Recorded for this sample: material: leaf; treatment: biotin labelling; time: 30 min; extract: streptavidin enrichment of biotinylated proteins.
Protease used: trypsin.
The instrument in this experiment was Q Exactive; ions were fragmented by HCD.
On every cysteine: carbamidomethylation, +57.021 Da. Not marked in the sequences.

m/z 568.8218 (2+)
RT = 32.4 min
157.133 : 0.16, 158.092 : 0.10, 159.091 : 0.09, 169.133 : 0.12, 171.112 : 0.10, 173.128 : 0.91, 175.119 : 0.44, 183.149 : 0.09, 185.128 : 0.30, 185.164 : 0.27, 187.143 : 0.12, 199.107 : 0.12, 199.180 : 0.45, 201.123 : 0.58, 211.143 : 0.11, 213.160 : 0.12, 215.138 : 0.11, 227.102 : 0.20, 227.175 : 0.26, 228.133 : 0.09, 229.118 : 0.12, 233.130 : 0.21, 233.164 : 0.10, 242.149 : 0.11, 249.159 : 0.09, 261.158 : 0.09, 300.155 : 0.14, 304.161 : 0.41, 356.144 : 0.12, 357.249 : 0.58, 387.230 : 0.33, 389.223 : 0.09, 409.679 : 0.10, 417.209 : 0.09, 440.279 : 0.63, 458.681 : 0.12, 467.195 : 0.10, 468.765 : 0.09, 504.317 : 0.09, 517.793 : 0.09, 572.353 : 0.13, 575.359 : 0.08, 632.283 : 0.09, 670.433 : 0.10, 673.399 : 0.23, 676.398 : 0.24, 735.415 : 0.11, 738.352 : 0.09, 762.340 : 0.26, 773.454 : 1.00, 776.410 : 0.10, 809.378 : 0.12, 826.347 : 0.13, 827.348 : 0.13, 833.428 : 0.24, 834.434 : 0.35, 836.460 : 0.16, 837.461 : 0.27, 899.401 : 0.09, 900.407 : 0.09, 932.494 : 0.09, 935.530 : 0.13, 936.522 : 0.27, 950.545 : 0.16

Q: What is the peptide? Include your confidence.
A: SLYPTAFPLK
Conf.: high

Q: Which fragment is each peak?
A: 173.13: a2 | 201.12: b2 | 357.25: y3 | 387.23: y7^2+ | 417.21: internal-PTAF | 468.77: y8^2+ | 504.32: y4 | 575.36: y5 | 676.40: y6 | 773.45: y7 | 936.52: y8